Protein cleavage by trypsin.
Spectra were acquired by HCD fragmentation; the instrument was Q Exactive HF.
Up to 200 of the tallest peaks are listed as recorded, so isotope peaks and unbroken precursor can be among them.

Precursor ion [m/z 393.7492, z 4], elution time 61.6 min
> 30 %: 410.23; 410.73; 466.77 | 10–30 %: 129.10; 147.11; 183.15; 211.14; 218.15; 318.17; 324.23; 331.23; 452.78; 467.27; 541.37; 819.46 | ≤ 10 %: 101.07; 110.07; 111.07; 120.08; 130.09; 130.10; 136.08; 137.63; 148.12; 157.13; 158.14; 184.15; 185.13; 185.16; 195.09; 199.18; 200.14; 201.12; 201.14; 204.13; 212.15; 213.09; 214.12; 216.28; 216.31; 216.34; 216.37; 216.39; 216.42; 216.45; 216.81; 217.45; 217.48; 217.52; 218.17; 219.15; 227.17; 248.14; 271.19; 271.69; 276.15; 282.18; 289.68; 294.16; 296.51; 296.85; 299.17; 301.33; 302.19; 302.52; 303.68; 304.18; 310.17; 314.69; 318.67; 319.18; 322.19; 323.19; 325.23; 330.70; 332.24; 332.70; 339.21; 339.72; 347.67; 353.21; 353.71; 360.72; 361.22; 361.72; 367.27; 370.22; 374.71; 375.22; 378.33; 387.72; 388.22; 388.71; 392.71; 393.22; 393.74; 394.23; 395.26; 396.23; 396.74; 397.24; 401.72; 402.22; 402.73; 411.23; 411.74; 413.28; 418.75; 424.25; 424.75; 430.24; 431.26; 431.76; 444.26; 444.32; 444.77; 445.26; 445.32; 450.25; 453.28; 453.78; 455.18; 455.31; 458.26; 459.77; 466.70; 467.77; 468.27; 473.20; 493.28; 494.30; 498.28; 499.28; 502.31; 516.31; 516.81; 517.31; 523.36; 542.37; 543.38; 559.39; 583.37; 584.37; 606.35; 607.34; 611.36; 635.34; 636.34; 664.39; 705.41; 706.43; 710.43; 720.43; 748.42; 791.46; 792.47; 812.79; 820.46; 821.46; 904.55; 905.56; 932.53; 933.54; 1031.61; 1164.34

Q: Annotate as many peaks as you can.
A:
* 147.11 = y1
* 218.15 = y2
* 331.23 = y3
* 444.32 = y4
* 541.37 = y5
* 271.19 = y5++
* 185.13 = b2
* 322.19 = b3
* 450.25 = b4
* 606.35 = b5
* 303.68 = b5++
* 705.41 = b6
* 353.21 = b6++
* 819.46 = b7
* 410.23 = b7++
* 466.77 = b8++
* 1031.61 = b9
* 516.31 = b9++
* 129.10 = y1-H2O
* 130.09 = y1-NH3
* 200.14 = y2-H2O
* 201.12 = y2-NH3
* 304.18 = b3-H2O
* 401.72 = b7-NH3++
* 458.26 = b8-NH3++
* 157.13 = a2
* 791.46 = a7
* 183.15 = int. PI-CO
* 199.18 = int. IL-CO
* 211.14 = int. PI
* 214.12 = int. VN
* 227.17 = int. IL
* 324.23 = int. PIL
* 370.22 = int. RVN
* 395.26 = int. PILA
* 498.28 = int. QRVN
* 101.07 = imm Q
* 110.07 = imm H
* 111.07 = imm H iso1
* 130.10 = y1-H2O iso1
* 148.12 = y1 iso1
* 158.14 = a2 iso1
* 184.15 = int. PI-CO iso1
* 201.14 = y2-H2O iso1
* 212.15 = int. PI iso1
* 219.15 = y2 iso1
* 271.69 = y5++ iso1
* 323.19 = b3 iso1
* 325.23 = int. PIL iso1
* 332.24 = y3 iso1
* 353.71 = b6++ iso1
* 402.22 = b7-NH3++ iso1
* 402.73 = b7-NH3++ iso2
* 410.73 = b7++ iso1
* 411.23 = b7++ iso2
* 411.74 = b7++ iso3
* 445.32 = y4 iso1
* 467.27 = b8++ iso1
* 467.77 = b8++ iso2
* 468.27 = b8++ iso3
* 499.28 = int. QRVN iso1
* 516.81 = b9++ iso1
* 542.37 = y5 iso1
* 543.38 = y5 iso2
* 792.47 = a7 iso1
* 820.46 = b7 iso1
* 821.46 = b7 iso2

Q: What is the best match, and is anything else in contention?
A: ALHQRVNIVPILAK
ID confidence: secure

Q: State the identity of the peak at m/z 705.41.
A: The annotation at m/z 705.41 is b6, which stands for the first 6 residues (ALHQRV), charge 1+.

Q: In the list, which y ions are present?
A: y1, y2, y3, y4 and y5.

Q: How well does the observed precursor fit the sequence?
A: Referenced to the computed m/z of 393.7491, the error is +0.4 ppm.

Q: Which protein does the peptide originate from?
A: Septin-4 (Septin4, P28661), residues 277 to 290.